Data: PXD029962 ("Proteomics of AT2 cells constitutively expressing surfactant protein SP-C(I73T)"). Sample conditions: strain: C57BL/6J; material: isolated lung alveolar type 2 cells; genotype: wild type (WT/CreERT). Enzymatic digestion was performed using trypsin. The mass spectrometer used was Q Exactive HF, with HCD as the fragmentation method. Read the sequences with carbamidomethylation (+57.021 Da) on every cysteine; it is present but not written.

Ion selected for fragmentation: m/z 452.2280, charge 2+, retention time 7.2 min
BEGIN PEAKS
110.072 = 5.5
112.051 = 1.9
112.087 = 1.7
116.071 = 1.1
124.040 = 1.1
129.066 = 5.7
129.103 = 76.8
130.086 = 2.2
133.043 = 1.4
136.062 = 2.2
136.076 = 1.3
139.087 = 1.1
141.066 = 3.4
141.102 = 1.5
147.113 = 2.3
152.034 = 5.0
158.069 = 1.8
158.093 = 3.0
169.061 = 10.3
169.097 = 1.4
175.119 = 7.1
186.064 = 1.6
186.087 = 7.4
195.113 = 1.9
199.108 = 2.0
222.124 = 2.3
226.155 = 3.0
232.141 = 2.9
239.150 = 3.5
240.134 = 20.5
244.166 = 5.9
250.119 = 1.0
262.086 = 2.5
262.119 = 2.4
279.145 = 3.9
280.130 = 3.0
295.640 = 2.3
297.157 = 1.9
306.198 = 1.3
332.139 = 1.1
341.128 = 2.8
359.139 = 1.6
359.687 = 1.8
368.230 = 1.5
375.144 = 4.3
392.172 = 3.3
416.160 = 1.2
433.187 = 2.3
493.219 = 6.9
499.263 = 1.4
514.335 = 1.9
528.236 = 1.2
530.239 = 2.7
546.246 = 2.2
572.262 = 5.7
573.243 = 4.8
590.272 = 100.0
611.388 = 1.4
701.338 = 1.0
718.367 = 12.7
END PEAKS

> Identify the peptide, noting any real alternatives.
GQKPTCGR (confidence 0.99)

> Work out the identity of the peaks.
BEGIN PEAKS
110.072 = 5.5 ?
112.051 = 1.9 ?
112.087 = 1.7 immonium R-NH3
116.071 = 1.1 ?
124.040 = 1.1 ?
129.066 = 5.7 ?
129.103 = 76.8 ?
130.086 = 2.2 ?
133.043 = 1.4 immonium C(cam)
136.062 = 2.2 ?
136.076 = 1.3 ?
139.087 = 1.1 ?
141.066 = 3.4 ?
141.102 = 1.5 ?
147.113 = 2.3 ?
152.034 = 5.0 ?
158.069 = 1.8 ?
158.093 = 3.0 a2
169.061 = 10.3 b2-NH3
169.097 = 1.4 ?
175.119 = 7.1 y1
186.064 = 1.6 ?
186.087 = 7.4 b2
195.113 = 1.9 ?
199.108 = 2.0 int. PT
222.124 = 2.3 ?
226.155 = 3.0 int. KP
232.141 = 2.9 y2
239.150 = 3.5 ?
240.134 = 20.5 ?
244.166 = 5.9 ?
250.119 = 1.0 ?
262.086 = 2.5 int. TC
262.119 = 2.4 ?
279.145 = 3.9 ?
280.130 = 3.0 ?
295.640 = 2.3 y5^2
297.157 = 1.9 b3-NH3
306.198 = 1.3 ?
332.139 = 1.1 ?
341.128 = 2.8 int. PTC-H2O
359.139 = 1.6 int. PTC
359.687 = 1.8 y6^2
368.230 = 1.5 ?
375.144 = 4.3 y3-NH3
392.172 = 3.3 y3
416.160 = 1.2 int. PTCG
433.187 = 2.3 ?
493.219 = 6.9 y4
499.263 = 1.4 ?
514.335 = 1.9 ?
528.236 = 1.2 ?
530.239 = 2.7 ?
546.246 = 2.2 ?
572.262 = 5.7 y5-H2O
573.243 = 4.8 y5-NH3
590.272 = 100.0 y5
611.388 = 1.4 ?
701.338 = 1.0 y6-NH3
718.367 = 12.7 y6
END PEAKS

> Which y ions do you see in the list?
y1, y2, y3, y4, y5 and y6.

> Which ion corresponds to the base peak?
m/z 590.272 = y5; the last 5 residues (PTCGR), charge 1+.